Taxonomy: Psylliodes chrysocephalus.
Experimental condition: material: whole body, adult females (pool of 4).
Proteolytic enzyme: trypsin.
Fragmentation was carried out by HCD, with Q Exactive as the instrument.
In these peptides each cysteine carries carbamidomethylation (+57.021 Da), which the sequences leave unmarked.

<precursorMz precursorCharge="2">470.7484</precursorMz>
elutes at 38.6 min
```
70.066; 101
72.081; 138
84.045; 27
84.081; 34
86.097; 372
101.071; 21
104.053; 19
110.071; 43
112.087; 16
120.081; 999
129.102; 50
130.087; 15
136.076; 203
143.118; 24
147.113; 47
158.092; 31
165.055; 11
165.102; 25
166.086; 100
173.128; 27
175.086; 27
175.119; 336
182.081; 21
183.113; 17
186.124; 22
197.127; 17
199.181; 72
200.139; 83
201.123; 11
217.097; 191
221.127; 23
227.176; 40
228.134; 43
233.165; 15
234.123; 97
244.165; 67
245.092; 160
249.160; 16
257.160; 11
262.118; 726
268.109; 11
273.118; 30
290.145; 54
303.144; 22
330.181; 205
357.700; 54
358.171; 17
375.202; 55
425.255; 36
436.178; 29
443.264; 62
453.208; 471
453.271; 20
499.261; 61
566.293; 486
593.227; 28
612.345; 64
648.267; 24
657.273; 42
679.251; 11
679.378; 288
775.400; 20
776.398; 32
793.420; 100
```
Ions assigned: 175.12 = y(1) +R; 290.15 = y(2) +D; 453.21 = y(3) +Y; 566.29 = y(4) +L; 679.38 = y(5) +I; 793.42 = y(6) +N; 262.12 = b(2) +FN; 375.20 = b(3) +I; 158.09 = y(1)-NH3; 273.12 = y(2)-NH3; 436.18 = y(3)-NH3; 776.40 = y(6)-NH3; 245.09 = b(2)-NH3; 234.12 = a(2); 199.18 = internal IL-CO; 200.14 = internal NI-CO; 227.18 = internal IL; 228.13 = internal NI; 86.10 = Imm-L/I; 112.09 = Imm-R-NH3; 120.08 = Imm-F; 136.08 = Imm-Y
Match: FNILYDR
Confidence: 70%
Other candidates: FNLIYDR, probability 30%
The sequence fits with Ile and with Leu.